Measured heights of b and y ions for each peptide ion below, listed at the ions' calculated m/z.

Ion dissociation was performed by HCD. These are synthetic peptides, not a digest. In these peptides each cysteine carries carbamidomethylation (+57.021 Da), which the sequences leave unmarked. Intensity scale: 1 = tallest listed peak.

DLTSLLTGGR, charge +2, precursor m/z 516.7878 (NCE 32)
- 175.119: I = 0.040 <y1>
- 229.118: I = 0.543 <b2>
- 232.140: I = 0.025 <y2>
- 289.162: I = 0.218 <y3>
- 308.692: I = 0.004 <y6 2+>
- 330.166: I = 0.150 <b3>
- 390.210: I = 0.602 <y4>
- 402.732: I = 0.017 <y8 2+>
- 417.198: I = 0.044 <b4>
- 459.274: I = 0.004 <y9 2+>
- 503.294: I = 1.000 <y5>
- 530.282: I = 0.048 <b5>
- 616.378: I = 0.492 <y6>
- 643.366: I = 0.006 <b6>
- 703.410: I = 0.878 <y7>
- 804.457: I = 0.979 <y8>

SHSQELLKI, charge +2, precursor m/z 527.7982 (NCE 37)
- 132.102: I = 0.055 <y1>
- 220.598: I = 0.003 <b4 2+>
- 225.098: I = 1.000 <b2>
- 260.197: I = 0.453 <y2>
- 285.119: I = 0.014 <b5 2+>
- 312.130: I = 0.159 <b3>
- 373.281: I = 0.067 <y3>
- 440.189: I = 0.131 <b4>
- 462.251: I = 0.022 <b8 2+>
- 484.282: I = 0.048 <y8 2+>
- 486.365: I = 0.021 <y4>
- 569.231: I = 0.642 <b5>
- 615.408: I = 0.016 <y5>
- 682.315: I = 0.437 <b6>
- 743.466: I = 0.006 <y6>
- 795.400: I = 0.085 <b7>
- 830.498: I = 0.093 <y7>
- 923.495: I = 0.005 <b8>

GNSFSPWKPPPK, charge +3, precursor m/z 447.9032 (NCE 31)
- 147.113: I = 0.077 <y1>
- 172.072: I = 0.217 <b2>
- 219.639: I = 0.125 <y4 2+>
- 244.166: I = 0.180 <y2>
- 259.104: I = 0.033 <b3>
- 283.687: I = 0.013 <y5 2+>
- 341.218: I = 0.307 <y3>
- 376.726: I = 0.042 <y6 2+>
- 425.253: I = 0.738 <y7 2+>
- 438.271: I = 1.000 <y4>
- 468.769: I = 0.415 <y8 2+>
- 501.246: I = 0.006 <b9 2+>
- 542.303: I = 0.034 <y9 2+>
- 566.366: I = 0.152 <y5>
- 585.819: I = 0.064 <y10 2+>
- 752.445: I = 0.157 <y6>
- 849.498: I = 0.217 <y7>
- 936.530: I = 0.074 <y8>

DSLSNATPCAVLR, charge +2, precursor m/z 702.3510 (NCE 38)
- 175.119: I = 0.455 <y1>
- 203.066: I = 0.207 <b2>
- 288.203: I = 0.123 <y2>
- 316.150: I = 0.083 <b3>
- 358.200: I = 0.082 <y6 2+>
- 387.271: I = 0.044 <y3>
- 403.182: I = 0.059 <b4>
- 458.309: I = 0.040 <y4>
- 588.262: I = 0.062 <b6>
- 601.322: I = 0.028 <y11 2+>
- 618.339: I = 0.070 <y5>
- 715.392: I = 1.000 <y6>
- 816.440: I = 0.354 <y7>
- 887.477: I = 0.297 <y8>
- 1001.520: I = 0.204 <y9>
- 1088.552: I = 0.277 <y10>

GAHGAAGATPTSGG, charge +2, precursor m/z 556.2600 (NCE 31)
- 133.061: I = 0.079 <y2>
- 220.093: I = 0.294 <y3>
- 266.125: I = 0.075 <b3>
- 321.140: I = 0.045 <y4>
- 323.146: I = 0.044 <b4>
- 347.667: I = 0.042 <b9 2+>
- 394.183: I = 0.091 <b5>
- 396.193: I = 0.050 <b10 2+>
- 418.193: I = 0.694 <y5>
- 446.717: I = 0.051 <b11 2+>
- 465.220: I = 0.155 <b6>
- 519.241: I = 0.075 <y6>
- 522.242: I = 0.064 <b7>
- 593.279: I = 0.283 <b8>
- 694.327: I = 1.000 <b9>
- 892.427: I = 0.160 <b11>
- 979.459: I = 0.025 <b12>

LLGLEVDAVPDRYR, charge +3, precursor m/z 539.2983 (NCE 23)
- 175.119: I = 0.002 <y1>
- 227.175: I = 0.269 <b2>
- 247.645: I = 0.004 <y3 2+>
- 284.197: I = 0.056 <b3>
- 338.182: I = 0.001 <y2>
- 353.685: I = 0.005 <y5 2+>
- 397.281: I = 0.015 <b4>
- 403.219: I = 0.003 <y6 2+>
- 438.738: I = 0.040 <y7 2+>
- 494.283: I = 0.006 <y3>
- 496.251: I = 0.025 <y8 2+>
- 526.324: I = 0.007 <b5>
- 545.786: I = 0.065 <y9 2+>
- 610.307: I = 0.146 <y10 2+>
- 625.392: I = 0.002 <b6>
- 666.849: I = 0.043 <y11 2+>
- 695.360: I = 1.000 <y12 2+>
- 706.363: I = 0.002 <y5>
- 740.419: I = 0.002 <b7>
- 751.902: I = 0.108 <y13 2+>
- 876.469: I = 0.001 <y7>

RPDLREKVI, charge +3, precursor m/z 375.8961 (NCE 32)
- 132.102: I = 0.364 <y1>
- 231.170: I = 0.043 <y2>
- 254.161: I = 0.080 <b2>
- 319.690: I = 0.099 <b5 2+>
- 322.708: I = 0.024 <y5 2+>
- 369.188: I = 0.818 <b3>
- 379.250: I = 0.124 <y6 2+>
- 384.212: I = 0.139 <b6 2+>
- 448.259: I = 1.000 <b7 2+>
- 482.272: I = 0.053 <b4>
- 497.793: I = 0.081 <b8 2+>
- 638.373: I = 0.014 <b5>
- 644.409: I = 0.121 <y5>
- 757.493: I = 0.019 <y6>
- 767.416: I = 0.014 <b6>
- 895.511: I = 0.013 <b7>
- 969.573: I = 0.018 <y8>

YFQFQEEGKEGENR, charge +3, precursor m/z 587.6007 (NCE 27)
- 175.119: I = 0.011 <y1>
- 238.117: I = 0.004 <y4 2+>
- 289.162: I = 0.057 <y2>
- 311.139: I = 0.195 <b2>
- 366.685: I = 0.008 <y6 2+>
- 395.196: I = 0.059 <y7 2+>
- 418.204: I = 0.006 <y3>
- 439.198: I = 0.077 <b3>
- 459.717: I = 0.036 <y8 2+>
- 475.226: I = 0.062 <y4>
- 524.239: I = 0.066 <y9 2+>
- 579.267: I = 0.040 <b9 2+>
- 586.266: I = 0.016 <b4>
- 588.268: I = 0.200 <y10 2+>
- 604.269: I = 0.068 <y5>
- 643.788: I = 0.003 <b10 2+>
- 661.802: I = 0.702 <y11 2+>
- 714.325: I = 0.005 <b5>
- 725.831: I = 1.000 <y12 2+>
- 732.363: I = 0.009 <y6>
- 789.385: I = 0.055 <y7>
- 799.366: I = 0.373 <y13 2+>
- 843.367: I = 0.004 <b6>
- 918.428: I = 0.029 <y8>
- 972.410: I = 0.004 <b7>
- 1047.470: I = 0.033 <y9>
- 1175.529: I = 0.017 <y10>
- 1322.597: I = 0.006 <y11>

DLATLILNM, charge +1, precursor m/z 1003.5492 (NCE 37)
- 229.118: I = 1.000 <b2>
- 264.101: I = 0.093 <y2>
- 300.155: I = 0.496 <b3>
- 401.203: I = 0.404 <b4>
- 514.287: I = 0.141 <b5>